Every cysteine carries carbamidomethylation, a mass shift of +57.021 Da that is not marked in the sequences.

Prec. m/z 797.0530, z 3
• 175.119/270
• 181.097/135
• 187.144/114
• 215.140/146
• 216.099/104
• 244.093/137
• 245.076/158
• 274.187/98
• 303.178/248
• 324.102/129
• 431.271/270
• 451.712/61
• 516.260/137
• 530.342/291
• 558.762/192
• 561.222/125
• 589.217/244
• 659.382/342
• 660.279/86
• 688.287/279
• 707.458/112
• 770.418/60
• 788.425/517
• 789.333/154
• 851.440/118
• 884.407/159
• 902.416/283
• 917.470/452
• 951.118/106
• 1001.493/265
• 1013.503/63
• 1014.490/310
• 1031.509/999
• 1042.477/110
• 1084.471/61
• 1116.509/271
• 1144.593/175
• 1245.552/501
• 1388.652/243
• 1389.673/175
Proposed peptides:
1. YCQHVTLVDEINEEEVKQR (confidence 99%)
Calculated monoisotopic mass: 2388.1380 Da
Intensity explained: 90%
Bonds covered: 16 of 18
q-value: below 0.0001
Protein: Integrin beta (DPMN_036861, A0A9D4MDC5)
Order taken from the database: Y1-C2, Q3-H4
Fragment assignments:
m/z 1031.509: y8+
m/z 788.425: y6+
m/z 1245.552: b10+
m/z 917.470: y7+
m/z 659.382: y5+
m/z 1014.490: y8-NH3+
m/z 530.342: y4+
m/z 902.416: b7+
m/z 688.287: b5+
m/z 1116.509: b9+
m/z 431.271: y3+
m/z 175.119: y1+
m/z 1001.493: b8+
m/z 303.178: y2+
m/z 589.217: b4+
m/z 1388.652: y11+
m/z 558.762: b9++
m/z 1144.593: y9+
m/z 884.407: b7-H2O+
m/z 245.076: int(DE)
m/z 789.333: b6+
m/z 215.140: int(TL)
m/z 244.093: int(NE)
m/z 516.260: y8++
m/z 324.102: b2+
m/z 561.222: a4+
m/z 851.440: y14++
m/z 187.144: int(TL-CO)
m/z 216.099: int(NE-CO)
m/z 1013.503: y8-H2O+
m/z 451.712: b7++
m/z 770.418: y6-H2O+

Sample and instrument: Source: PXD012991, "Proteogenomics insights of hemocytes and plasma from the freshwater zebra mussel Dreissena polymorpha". The sample material stems from Dreissena polymorpha. The proteins underwent trypsin digestion. Recorded on Q Exactive.